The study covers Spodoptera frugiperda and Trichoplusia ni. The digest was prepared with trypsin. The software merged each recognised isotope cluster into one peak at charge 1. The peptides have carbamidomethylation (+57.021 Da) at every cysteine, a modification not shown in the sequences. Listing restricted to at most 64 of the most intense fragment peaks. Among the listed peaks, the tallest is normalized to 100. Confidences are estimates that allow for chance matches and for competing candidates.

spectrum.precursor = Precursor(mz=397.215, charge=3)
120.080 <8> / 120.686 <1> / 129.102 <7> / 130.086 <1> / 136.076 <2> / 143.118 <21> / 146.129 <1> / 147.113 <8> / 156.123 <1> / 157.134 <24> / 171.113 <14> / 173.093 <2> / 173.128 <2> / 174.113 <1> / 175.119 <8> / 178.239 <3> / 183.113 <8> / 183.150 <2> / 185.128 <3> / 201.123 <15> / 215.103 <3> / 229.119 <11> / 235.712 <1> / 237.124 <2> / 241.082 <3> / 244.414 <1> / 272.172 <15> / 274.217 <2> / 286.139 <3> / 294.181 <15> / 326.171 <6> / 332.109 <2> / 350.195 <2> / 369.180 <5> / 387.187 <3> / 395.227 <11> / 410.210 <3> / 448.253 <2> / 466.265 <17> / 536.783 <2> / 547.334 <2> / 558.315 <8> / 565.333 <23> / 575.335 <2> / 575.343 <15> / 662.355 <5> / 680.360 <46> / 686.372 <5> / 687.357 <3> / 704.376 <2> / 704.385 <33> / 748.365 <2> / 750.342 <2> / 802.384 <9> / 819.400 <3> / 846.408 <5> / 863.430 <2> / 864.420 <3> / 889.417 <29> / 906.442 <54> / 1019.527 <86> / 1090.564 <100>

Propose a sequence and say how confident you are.
#1 VALSDEFRPR - confident

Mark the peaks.
- y1, 175.119
- y2, 272.172
- y4, 575.343
- y5, 704.385
- y6 2+, 410.210
- y7, 906.442
- y8, 1019.527
- y9, 1090.564
- b2, 171.113
- y4-NH3, 558.315
- y5-H2O, 686.372
- y5-NH3, 687.357
- y6-NH3, 802.384
- y7-NH3, 889.417
- y9-H2O 2+, 536.783
- a2, 143.118
- int. AL-CO, 157.134
- int. LS-CO, 173.128
- int. LS-H2O, 183.113
- int. AL, 185.128
- int. LS, 201.123
- int. SDE, 332.109
- int. ALSD, 387.187
- imm F, 120.080

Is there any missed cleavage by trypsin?
It has none.

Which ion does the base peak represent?
At m/z 1090.564: y9, corresponding to the last 9 residues (ALSDEFRPR), charge 1+.